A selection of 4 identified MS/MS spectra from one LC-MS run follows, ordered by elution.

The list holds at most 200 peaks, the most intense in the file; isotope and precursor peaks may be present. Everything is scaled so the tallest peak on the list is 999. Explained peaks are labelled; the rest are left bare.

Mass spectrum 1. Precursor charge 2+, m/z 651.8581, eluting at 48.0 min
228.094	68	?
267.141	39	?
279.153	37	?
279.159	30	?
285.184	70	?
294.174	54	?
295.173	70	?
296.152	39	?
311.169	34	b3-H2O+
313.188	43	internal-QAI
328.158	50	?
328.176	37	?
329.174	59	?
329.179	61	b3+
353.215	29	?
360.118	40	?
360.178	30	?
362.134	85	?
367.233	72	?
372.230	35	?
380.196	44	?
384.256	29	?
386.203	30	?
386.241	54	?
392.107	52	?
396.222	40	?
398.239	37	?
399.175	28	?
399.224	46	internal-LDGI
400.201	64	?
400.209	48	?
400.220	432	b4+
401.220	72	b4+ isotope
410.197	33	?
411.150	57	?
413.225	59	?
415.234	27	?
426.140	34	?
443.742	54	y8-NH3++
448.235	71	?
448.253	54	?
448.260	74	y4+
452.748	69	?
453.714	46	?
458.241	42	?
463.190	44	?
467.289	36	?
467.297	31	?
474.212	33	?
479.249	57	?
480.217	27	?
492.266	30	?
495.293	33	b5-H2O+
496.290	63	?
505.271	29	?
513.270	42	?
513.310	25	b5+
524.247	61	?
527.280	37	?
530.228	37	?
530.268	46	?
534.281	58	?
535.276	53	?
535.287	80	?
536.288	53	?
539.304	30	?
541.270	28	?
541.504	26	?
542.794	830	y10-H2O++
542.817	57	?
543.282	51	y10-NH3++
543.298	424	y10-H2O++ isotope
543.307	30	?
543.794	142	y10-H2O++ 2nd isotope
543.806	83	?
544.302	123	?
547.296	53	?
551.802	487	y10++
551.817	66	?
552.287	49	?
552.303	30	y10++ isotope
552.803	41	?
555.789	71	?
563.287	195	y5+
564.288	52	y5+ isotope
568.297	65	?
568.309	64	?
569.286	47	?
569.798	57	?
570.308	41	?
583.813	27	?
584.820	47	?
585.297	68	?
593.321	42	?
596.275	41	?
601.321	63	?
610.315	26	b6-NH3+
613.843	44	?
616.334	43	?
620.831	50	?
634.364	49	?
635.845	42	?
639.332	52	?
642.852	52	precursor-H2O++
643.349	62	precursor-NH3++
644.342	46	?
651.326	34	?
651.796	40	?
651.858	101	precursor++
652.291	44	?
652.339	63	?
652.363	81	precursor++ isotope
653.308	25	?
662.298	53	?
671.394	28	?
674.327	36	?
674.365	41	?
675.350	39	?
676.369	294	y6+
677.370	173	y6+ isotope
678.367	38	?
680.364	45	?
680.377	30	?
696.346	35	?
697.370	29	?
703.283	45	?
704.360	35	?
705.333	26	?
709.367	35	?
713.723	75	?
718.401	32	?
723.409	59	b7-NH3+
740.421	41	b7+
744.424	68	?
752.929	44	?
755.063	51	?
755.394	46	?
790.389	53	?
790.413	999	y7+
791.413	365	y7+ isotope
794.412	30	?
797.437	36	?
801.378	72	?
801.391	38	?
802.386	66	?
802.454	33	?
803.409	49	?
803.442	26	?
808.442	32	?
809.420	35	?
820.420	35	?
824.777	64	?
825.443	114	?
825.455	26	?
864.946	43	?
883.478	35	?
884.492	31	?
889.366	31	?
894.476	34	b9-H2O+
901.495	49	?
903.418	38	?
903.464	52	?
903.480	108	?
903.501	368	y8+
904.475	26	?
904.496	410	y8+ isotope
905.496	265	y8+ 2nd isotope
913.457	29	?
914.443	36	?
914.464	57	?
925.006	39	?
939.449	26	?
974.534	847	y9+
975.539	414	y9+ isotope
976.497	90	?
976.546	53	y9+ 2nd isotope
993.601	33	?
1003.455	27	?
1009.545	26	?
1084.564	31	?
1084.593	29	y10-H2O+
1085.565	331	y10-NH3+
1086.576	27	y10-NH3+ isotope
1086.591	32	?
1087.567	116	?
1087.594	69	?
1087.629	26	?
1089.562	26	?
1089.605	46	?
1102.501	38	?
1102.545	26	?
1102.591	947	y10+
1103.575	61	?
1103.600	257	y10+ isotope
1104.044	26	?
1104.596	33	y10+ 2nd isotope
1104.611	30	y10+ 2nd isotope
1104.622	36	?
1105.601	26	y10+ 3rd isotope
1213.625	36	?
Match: TVQAINLDGIMK (99%)
Mods: none; Monoisotopic mass: 1301.7013 Da; Backbone bonds with an ion: 7 of 11

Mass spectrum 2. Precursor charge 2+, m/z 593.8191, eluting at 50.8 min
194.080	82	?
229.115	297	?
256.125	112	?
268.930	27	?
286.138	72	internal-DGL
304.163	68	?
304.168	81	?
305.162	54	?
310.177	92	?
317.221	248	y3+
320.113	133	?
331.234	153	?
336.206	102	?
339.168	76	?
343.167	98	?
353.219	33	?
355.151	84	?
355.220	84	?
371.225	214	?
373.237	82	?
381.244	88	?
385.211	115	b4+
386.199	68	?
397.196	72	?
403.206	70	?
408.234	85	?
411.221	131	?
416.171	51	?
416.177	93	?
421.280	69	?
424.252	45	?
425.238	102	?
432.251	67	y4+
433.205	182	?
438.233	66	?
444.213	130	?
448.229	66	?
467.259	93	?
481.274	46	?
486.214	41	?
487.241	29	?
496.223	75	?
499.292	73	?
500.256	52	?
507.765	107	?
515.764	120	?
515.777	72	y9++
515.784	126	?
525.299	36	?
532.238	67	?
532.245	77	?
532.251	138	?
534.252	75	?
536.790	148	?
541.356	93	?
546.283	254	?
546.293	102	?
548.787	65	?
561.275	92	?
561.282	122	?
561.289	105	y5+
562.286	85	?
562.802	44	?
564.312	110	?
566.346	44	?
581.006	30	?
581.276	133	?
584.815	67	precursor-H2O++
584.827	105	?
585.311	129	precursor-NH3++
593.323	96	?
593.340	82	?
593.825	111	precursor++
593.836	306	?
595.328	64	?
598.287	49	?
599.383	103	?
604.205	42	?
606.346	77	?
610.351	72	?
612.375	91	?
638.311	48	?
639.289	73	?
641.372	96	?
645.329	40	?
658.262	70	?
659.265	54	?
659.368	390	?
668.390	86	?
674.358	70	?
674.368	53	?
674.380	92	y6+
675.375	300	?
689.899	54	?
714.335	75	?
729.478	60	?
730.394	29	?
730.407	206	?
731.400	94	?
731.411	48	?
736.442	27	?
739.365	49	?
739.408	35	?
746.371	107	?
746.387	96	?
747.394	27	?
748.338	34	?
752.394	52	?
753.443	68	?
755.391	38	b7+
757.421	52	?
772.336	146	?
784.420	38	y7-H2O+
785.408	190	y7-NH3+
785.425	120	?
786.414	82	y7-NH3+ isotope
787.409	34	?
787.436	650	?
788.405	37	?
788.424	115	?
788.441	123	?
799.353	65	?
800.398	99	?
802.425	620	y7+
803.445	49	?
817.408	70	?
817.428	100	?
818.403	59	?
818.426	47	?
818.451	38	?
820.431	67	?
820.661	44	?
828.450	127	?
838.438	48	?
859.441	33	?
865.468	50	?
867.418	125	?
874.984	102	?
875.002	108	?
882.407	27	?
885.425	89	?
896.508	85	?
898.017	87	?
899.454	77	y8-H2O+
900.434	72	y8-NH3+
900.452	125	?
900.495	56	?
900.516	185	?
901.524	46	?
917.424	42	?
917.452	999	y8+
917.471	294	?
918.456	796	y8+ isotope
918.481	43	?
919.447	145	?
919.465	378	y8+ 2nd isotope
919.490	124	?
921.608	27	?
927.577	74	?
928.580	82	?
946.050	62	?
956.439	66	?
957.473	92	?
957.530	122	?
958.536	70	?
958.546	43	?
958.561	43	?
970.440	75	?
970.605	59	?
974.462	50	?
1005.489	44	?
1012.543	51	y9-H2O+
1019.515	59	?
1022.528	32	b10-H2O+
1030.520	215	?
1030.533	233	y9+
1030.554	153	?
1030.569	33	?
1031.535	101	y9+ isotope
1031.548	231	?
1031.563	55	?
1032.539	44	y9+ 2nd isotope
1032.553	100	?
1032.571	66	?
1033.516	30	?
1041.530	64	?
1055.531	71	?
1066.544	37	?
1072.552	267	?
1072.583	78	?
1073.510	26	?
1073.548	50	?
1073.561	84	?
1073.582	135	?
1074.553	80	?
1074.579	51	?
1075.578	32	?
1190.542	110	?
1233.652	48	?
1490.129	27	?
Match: GVLDQLEDGLK (99%)
Mods: none; Monoisotopic mass: 1185.6241 Da; Backbone bonds with an ion: 7 of 10

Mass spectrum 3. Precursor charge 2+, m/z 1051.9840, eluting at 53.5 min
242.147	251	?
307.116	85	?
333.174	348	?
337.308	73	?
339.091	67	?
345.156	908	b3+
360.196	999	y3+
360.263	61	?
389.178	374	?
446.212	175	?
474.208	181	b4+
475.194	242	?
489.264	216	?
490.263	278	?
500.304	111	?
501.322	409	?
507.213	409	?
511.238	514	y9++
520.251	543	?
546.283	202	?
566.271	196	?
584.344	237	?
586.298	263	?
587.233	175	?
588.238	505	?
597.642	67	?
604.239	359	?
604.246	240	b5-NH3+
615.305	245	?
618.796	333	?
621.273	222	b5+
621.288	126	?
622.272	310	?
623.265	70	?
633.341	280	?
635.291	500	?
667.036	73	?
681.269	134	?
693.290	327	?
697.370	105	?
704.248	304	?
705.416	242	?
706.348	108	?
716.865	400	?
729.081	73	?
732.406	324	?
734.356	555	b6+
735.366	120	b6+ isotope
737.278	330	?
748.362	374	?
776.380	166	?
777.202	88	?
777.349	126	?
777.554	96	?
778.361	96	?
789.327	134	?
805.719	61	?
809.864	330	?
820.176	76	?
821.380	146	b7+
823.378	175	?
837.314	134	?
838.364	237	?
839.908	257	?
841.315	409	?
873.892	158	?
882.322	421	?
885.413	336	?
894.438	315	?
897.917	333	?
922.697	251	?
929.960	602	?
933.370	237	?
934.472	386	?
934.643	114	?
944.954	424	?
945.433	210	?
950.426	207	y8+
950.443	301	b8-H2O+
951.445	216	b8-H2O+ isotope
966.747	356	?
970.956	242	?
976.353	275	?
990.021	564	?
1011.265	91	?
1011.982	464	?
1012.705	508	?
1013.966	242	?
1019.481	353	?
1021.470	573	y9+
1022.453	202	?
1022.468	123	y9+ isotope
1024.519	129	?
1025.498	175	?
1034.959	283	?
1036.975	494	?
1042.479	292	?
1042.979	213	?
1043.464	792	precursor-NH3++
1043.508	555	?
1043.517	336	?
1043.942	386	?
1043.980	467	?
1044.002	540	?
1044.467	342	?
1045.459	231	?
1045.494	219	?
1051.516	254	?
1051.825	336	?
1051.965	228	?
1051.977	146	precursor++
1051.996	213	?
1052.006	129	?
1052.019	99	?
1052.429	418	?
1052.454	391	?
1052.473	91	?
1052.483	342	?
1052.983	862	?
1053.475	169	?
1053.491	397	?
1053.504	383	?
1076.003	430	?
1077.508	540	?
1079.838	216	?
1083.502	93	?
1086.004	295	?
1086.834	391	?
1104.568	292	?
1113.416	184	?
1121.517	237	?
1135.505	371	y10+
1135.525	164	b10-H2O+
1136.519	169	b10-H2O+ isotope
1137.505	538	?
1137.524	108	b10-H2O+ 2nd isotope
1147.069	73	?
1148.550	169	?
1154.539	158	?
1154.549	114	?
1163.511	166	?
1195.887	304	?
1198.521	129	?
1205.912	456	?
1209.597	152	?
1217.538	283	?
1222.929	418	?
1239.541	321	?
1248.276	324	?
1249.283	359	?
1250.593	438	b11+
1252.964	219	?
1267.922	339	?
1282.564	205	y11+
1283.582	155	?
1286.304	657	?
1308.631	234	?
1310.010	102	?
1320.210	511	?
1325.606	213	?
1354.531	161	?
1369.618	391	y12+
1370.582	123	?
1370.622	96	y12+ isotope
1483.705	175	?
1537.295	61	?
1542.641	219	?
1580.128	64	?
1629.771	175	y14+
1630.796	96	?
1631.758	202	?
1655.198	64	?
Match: NMVEFISFNAPENSYQGR (99%)
Mods: none; Monoisotopic mass: 2101.9527 Da; Backbone bonds with an ion: 10 of 17

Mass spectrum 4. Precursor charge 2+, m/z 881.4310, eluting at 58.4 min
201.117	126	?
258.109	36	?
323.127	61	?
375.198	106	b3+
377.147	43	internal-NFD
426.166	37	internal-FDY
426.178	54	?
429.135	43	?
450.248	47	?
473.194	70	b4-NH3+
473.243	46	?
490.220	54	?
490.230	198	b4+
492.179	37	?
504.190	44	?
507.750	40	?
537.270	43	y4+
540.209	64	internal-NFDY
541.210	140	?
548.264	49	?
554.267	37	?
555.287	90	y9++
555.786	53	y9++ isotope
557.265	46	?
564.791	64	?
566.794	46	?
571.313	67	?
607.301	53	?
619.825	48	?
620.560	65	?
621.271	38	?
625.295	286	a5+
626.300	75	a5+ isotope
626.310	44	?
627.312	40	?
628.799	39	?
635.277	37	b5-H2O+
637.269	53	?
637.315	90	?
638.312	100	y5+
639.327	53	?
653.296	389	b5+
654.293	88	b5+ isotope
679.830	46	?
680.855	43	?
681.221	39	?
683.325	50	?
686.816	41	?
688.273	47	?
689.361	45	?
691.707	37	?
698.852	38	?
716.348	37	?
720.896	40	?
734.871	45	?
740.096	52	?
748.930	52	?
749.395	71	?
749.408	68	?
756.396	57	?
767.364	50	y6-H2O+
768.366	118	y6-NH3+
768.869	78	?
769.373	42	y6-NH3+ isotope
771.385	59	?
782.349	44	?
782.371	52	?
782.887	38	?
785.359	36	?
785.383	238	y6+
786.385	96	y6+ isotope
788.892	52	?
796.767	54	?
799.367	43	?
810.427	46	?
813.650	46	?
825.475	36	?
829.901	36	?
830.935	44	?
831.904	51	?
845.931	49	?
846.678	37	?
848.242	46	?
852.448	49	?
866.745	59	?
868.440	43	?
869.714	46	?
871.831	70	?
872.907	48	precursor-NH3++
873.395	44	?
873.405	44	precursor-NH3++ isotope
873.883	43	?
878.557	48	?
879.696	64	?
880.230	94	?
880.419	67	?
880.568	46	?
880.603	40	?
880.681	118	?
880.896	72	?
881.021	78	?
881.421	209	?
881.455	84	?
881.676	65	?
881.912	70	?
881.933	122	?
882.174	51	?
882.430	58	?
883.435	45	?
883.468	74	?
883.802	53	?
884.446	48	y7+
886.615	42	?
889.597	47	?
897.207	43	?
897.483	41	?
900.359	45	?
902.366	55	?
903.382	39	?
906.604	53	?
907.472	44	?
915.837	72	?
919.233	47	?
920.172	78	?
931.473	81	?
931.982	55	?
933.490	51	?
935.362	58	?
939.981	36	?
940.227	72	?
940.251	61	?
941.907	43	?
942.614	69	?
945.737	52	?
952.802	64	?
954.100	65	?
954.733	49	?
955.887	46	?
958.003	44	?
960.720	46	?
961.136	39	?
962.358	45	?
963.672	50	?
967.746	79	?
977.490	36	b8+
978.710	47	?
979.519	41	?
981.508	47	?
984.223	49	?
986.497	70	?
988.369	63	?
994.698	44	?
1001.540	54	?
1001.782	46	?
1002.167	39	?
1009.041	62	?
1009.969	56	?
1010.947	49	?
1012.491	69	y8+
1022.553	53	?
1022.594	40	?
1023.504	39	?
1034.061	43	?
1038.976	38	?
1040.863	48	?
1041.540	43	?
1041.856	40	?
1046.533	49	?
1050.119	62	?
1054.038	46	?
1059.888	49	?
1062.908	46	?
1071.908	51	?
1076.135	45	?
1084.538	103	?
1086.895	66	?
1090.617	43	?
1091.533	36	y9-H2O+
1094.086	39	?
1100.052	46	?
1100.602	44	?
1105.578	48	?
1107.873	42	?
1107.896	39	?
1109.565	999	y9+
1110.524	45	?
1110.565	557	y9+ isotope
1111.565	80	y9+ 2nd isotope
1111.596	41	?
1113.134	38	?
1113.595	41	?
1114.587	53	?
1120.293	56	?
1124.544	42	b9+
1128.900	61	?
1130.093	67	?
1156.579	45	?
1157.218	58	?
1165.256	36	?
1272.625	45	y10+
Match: INFDYPQVFTEFNK (99%)
Mods: none; Monoisotopic mass: 1760.8410 Da; Backbone bonds with an ion: 8 of 13

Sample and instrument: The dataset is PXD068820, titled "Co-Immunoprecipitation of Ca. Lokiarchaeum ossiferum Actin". The sample was taken from Candidatus Lokiarchaeum ossiferum. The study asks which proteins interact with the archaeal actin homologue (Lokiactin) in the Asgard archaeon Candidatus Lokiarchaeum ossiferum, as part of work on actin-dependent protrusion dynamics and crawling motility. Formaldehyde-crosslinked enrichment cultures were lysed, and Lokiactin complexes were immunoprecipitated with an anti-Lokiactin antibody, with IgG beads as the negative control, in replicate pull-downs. Sample details: material: formaldehyde-crosslinked cell lysate; treatment: anti-Lokiactin antibody pull-down; extract: immunoprecipitation, on-bead digest. Digestion of the proteins employed trypsin. Acquired on timsTOF HT.